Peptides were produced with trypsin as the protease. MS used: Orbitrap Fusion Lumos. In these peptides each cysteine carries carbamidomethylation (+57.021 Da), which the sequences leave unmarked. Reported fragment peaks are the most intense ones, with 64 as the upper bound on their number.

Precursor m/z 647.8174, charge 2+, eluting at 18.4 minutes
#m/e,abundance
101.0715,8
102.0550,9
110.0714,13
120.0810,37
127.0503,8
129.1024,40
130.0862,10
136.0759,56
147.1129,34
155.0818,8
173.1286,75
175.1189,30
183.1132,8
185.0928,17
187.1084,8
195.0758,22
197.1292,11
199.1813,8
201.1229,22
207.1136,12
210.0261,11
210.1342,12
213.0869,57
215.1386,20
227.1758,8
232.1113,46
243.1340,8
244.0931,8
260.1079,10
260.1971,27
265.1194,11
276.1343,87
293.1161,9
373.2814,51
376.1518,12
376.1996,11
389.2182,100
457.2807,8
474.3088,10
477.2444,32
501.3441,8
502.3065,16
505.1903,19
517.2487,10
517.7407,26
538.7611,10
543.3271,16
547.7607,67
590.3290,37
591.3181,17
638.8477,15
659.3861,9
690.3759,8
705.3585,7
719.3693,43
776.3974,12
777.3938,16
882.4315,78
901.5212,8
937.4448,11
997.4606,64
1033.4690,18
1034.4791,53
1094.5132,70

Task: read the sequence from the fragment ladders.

The 2+ precursor ion, m/z 647.8174, has neutral mass 1293.620 Da.

For the y series, read from the C-terminus and start from water plus a proton (19.018):
y1 175.1189: +156.1011 = R
y3 376.1996: +201.0807 = perhaps N + S (order unknown)
y4 477.2444: +101.0448 = T
y5 590.3290: +113.0846 = L/I
y6 719.3693: +129.0403 = E
y7 882.4315: +163.0622 = Y
y8 997.4606: +115.0291 = D
y9 1094.5132: +97.0526 = P
Remainder from the last y ion to MH+: 200.11 = perhaps L/I + S, or T + V (order unknown)

So far the sequence reads {200.11}PDYELT{201.0807}R, with masses in place of the unread parts. Mass does not tell L from I, so L stands for either.

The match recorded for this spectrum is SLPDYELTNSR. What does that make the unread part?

200.11: SL, 200.116 by calculation
201.0807: NS, 201.075 by calculation
The whole peptide comes to 1293.620 Da, against 1293.620 measured.

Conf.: 0.99
Peak assignments:
102.0550 immonium E
136.0759 immonium Y
173.1286 a2
175.1189 y1
183.1132 b2-18
201.1229 b2
376.1518 internal PDY
376.1996 y3
477.2444 y4
505.1903 internal PDYE
538.7611 y9-18(2+)
547.7607 y9(2+)
590.3290 y5
719.3693 y6
882.4315 y7
997.4606 y8
1094.5132 y9